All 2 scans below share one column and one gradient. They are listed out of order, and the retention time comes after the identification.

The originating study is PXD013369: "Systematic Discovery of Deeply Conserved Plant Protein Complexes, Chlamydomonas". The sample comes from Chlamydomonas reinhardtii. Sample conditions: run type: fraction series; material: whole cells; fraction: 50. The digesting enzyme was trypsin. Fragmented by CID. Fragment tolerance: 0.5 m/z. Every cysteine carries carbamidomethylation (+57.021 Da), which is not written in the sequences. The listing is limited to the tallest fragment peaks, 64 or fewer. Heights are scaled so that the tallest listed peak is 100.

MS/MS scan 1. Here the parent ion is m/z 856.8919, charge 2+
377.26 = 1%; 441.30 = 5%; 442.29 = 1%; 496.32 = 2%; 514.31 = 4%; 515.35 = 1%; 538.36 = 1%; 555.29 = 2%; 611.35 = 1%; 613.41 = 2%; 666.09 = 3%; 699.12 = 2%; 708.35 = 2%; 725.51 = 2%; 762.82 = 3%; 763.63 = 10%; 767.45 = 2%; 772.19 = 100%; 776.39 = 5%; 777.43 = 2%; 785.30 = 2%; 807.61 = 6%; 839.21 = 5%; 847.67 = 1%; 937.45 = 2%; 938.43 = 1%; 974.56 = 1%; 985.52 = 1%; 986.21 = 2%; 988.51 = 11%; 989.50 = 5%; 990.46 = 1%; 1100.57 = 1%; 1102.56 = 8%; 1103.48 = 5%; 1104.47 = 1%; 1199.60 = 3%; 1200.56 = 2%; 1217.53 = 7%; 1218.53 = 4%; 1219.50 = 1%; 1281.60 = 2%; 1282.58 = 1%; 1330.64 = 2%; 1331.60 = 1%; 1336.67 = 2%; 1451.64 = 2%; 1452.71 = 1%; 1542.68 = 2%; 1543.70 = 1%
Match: VAPDIDNPDYVHDDK
Confidence in the match: 0.99
Matched peaks: {"y(13)^2": 772.19, "y(8)": 988.51, "y(9)": 1102.56, "y(10)": 1217.53, "y(14)^2": 807.61, "y(8) iso1": 989.50, "y(6)": 776.39, "y(9) iso1": 1103.48, "y(4)": 514.31, "y(10) iso1": 1218.53, "y(13)-H2O^2": 762.82, "y(11)^2": 666.09, "y(5)": 613.41, "b(7)-NH3": 708.35, "b(9)": 937.45, "b(7)": 725.51, "y(6) iso1": 777.43, "b(12)": 1336.67, "y(3)": 377.26, "b(9) iso1": 938.43, "y(4) iso1": 515.35, "b(10)": 1100.57}
RT (min): 47.8

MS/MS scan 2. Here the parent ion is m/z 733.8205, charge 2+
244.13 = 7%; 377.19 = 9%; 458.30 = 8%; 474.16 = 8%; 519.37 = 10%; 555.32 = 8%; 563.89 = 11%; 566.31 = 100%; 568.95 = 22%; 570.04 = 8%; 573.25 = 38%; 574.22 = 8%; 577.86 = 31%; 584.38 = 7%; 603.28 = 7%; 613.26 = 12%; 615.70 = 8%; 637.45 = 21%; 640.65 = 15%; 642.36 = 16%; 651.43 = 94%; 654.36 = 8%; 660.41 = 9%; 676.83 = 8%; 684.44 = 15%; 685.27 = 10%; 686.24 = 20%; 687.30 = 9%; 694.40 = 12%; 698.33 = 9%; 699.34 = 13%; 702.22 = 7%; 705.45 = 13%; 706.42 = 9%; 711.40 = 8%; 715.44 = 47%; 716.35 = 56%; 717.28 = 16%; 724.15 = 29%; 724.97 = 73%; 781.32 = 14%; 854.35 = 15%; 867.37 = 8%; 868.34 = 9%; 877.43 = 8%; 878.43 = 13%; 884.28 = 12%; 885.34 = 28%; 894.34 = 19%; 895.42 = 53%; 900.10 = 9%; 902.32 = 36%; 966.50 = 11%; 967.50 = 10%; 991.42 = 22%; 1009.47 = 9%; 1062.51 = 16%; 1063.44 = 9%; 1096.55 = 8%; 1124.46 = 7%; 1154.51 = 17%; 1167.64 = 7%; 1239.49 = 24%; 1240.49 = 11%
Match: VKDDDSGHHYFF
Confidence in the match: 0.99
Matched peaks: {"b(11)^2": 651.43, "p-H2O^2": 724.97, "b(5)": 573.25, "b(10)^2": 577.86, "y(10)": 1239.49, "b(9)": 991.42, "y(7)": 894.34, "b(10)": 1154.51, "b(6)-H2O or b(11)-H2O^2": 642.36, "b(8)": 854.35, "y(11)^2": 684.44, "b(7)-H2O": 699.34, "y(4)": 613.26, "y(10) iso1": 1240.49, "b(6)": 660.41, "y(8)": 1009.47, "b(5)-H2O": 555.32, "b(5) iso1": 574.22, "y(9)": 1124.46}
RT (min): 29.5